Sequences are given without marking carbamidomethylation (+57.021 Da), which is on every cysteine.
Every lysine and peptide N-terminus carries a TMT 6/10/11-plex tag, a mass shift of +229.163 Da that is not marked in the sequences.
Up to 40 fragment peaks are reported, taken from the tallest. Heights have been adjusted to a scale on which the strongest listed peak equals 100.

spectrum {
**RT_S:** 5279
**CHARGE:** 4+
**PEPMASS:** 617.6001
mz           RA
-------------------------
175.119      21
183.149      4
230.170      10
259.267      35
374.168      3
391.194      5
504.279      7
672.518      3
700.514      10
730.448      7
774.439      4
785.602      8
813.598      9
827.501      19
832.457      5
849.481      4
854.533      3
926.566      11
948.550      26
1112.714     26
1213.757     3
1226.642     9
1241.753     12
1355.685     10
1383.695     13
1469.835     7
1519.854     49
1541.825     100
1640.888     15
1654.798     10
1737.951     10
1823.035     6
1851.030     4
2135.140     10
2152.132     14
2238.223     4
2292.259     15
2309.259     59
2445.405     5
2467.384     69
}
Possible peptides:
1. LKLPSDEYDVPLLITDR with a sodium ion in place of a proton (+21.982 Da); the site is not settled: 90%
Organism: Bacillus subtilis
Interpreted peaks: 175.12: y1+, 230.17: intact tag, 374.17: y3-NH3+, 391.19: y3+, 504.28: y4+, 672.52: a2+, 700.51: b2+, 730.45: y6+, 785.60: a3+, 813.60: b3+, 827.50: y7+, 926.57: y8+, 1112.71: b6+, 1213.76: a7+, 1226.64: y10+, 1241.75: b7+, 1355.69: y11+, 1541.83: b9+, 1640.89: b10+, 1654.80: y14+, 1737.95: b11+, 1823.04: a12+, 1851.03: b12+, 2467.38: precursor+

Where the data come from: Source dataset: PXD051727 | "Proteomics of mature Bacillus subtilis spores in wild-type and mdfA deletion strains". The origin of the sample is Bacillus subtilis PY79. The sample: strain: PY79; material: mature spores; extract: high pH reversed-phase peptide fraction; fraction: 5. Proteins were subjected to digestion with trypsin. Data were collected on Orbitrap Fusion.